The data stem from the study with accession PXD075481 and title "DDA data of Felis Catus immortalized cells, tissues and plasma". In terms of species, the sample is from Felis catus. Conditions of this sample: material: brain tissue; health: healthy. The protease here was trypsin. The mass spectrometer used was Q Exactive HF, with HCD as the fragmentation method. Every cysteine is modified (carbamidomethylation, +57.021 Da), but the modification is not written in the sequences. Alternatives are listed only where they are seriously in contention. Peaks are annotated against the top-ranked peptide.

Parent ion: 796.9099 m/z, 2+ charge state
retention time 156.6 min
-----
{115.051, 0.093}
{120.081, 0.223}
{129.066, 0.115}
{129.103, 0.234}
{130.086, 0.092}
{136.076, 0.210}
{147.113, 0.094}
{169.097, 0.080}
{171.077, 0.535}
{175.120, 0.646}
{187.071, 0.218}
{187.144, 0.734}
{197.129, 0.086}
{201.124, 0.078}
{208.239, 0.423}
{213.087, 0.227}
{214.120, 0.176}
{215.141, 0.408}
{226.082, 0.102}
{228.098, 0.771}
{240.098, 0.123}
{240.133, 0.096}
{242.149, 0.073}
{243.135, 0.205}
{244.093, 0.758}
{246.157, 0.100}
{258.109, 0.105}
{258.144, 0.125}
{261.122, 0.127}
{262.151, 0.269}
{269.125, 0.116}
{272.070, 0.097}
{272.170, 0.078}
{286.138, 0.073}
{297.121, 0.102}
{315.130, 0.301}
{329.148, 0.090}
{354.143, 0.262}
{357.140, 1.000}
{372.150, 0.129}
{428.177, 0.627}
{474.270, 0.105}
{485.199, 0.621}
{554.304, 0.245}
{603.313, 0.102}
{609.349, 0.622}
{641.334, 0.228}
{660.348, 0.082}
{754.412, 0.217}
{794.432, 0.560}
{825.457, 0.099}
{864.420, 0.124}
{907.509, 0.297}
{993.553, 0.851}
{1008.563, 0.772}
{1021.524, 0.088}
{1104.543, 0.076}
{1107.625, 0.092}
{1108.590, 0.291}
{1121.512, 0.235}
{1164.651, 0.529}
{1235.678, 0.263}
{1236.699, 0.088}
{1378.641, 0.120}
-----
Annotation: {"y(1)": 175.120, "b(2)-H2O": 226.082, "int. PAA": 240.133, "int. AGL": 242.149, "b(2)": 244.093, "y(2)": 272.170, "int. GLD": 286.138, "b(3)-H2O": 297.121, "b(3)": 315.130, "b(4)-H2O": 354.143, "b(4)": 372.150, "y(5)": 554.304, "y(6)": 641.334, "y(7)": 754.412, "y(8)": 825.457, "y(10)": 993.553, "y(11)": 1108.590}
Candidate peptides: {"ENAGLDPAALSPANPR": "secure, 99%"}
Elemental formula: C67H109N21O24
Theoretical neutral mass: 1591.7954 Da
Explained intensity: 27%
Residues whose order the peaks leave open: E1-N2, P7-A8, P12-N14